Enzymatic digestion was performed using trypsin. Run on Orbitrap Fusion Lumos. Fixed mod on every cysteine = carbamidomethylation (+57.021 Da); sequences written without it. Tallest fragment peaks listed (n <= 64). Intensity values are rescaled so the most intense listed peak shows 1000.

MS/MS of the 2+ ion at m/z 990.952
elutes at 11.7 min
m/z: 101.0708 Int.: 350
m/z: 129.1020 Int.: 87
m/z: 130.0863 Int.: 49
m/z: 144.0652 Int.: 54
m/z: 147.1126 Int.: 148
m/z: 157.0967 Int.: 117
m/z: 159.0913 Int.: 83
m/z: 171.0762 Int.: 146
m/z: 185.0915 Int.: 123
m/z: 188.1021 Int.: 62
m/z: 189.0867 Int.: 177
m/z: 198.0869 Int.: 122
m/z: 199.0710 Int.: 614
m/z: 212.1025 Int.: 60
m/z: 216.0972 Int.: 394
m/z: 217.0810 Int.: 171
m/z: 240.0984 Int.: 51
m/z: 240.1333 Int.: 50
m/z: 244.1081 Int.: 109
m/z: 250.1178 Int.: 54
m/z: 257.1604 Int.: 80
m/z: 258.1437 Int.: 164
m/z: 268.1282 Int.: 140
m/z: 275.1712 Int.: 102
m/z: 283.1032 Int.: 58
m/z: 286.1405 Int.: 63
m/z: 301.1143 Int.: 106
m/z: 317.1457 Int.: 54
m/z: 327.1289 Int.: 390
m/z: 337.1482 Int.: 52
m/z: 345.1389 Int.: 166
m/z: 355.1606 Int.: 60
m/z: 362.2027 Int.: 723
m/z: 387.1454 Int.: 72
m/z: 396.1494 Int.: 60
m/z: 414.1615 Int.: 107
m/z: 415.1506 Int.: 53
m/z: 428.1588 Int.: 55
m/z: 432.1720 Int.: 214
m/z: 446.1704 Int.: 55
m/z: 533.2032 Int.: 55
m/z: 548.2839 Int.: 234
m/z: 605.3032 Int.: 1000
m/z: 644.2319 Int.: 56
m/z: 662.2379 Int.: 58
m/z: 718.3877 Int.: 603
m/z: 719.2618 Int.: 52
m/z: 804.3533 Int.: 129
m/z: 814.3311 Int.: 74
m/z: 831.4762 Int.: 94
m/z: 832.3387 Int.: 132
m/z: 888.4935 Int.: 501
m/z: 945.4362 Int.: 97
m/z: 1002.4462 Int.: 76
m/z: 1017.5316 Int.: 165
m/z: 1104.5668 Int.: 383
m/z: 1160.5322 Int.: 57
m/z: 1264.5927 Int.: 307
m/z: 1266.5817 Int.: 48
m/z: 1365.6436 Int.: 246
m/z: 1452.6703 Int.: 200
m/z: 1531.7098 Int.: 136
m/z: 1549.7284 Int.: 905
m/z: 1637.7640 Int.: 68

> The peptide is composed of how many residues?
It contains 18 residues.

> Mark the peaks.
- imm Q, 101.0708
- y1-H2O, 129.1020
- y1-NH3, 130.0863
- y1, 147.1126
- int. SP-CO, 157.0967
- imm W, 159.0913
- int. SP, 185.0915
- int. QS-CO, 188.1021
- a2, 189.0867
- int. QS-H2O, 198.0869
- b2-H2O, 199.0710
- int. QS, 216.0972
- b2, 217.0810
- int. GW, 244.1081
- y2-H2O, 257.1604
- y2-NH3, 258.1437
- int. PST-H2O, 268.1282
- y2, 275.1712
- int. PST, 286.1405
- a3, 317.1457
- b3-H2O, 327.1289
- b3, 345.1389
- y3, 362.2027
- b4-H2O, 414.1615
- b4, 432.1720
- int. PSTC, 446.1704
- int. PSTCS, 533.2032
- y4, 548.2839
- y5, 605.3032
- y6, 718.3877
- y7, 831.4762
- y8, 888.4935
- y9, 1017.5316
- y10, 1104.5668
- y11, 1264.5927
- y12, 1365.6436
- y13, 1452.6703
- y14-H2O, 1531.7098
- y14, 1549.7284

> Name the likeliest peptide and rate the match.
DTQSPSTCSEGLLGWSQK [near certain, 99%]

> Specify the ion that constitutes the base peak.
m/z 605.3032 is assigned as y5, that is, the last 5 residues (GWSQK), charge 1+.

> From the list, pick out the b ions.
b2, b3 and b4.